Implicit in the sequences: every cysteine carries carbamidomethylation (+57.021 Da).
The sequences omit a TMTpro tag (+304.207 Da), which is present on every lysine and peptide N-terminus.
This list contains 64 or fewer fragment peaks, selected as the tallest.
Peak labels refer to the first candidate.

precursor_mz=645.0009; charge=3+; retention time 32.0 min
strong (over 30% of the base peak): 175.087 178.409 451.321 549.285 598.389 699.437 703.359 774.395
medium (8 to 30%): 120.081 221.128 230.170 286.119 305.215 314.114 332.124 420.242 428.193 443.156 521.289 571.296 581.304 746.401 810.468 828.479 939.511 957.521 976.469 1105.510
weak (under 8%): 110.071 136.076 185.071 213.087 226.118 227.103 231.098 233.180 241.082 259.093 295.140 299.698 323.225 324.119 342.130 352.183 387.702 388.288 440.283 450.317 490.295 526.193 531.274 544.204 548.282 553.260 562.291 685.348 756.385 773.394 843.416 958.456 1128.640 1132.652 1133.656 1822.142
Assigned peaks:
mz,ion
451.32,y(1)
774.40,b(5)
549.29,b(2)
703.36,b(4)
598.39,y(2)
699.44,y(3)
746.40,a(5)
420.24,b(1)
828.48,y(4)
571.30,y(6)-18(2+)
976.47,b(6)
314.11,internal W[Oxidation]E-18
120.08,immonium F
305.22,whole tag
957.52,y(5)
810.47,y(4)-18
521.29,a(2)
428.19,internal PGAW[Oxidation]
332.12,internal W[Oxidation]E
1105.51,b(7)
939.51,y(5)-18
685.35,b(4)-18
299.70,y(2)(2+)
259.09,internal EE
756.39,b(5)-18
231.10,internal ET
213.09,internal ET-18
241.08,internal EE-18
531.27,b(2)-18
958.46,b(6)-18
226.12,internal PGA
227.10,internal EP
First choice: DEPGAW[Oxidation]EETFK
Confidence in the match: 0.90
Formula: C75[13C]14H131N15[15N]4O28; Intensity explained: 71%; Backbone bonds with an ion: 9 of 10; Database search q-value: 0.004

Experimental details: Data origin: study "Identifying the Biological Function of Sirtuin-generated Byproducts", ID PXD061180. This one is from Homo sapiens. Experimental condition: strain: HCT116; material: cell lysate; extract: soluble fraction after 48-58 °C heat gradient; multiplexed treatments: water control, O-acetyl-ADP-ribose, ADP-ribose, nicotinamide, NAD, AMP (1 mM each). The proteins had been digested by trypsin. The peptide ions were fragmented by HCD; the mass spectrometer was Orbitrap Fusion Lumos.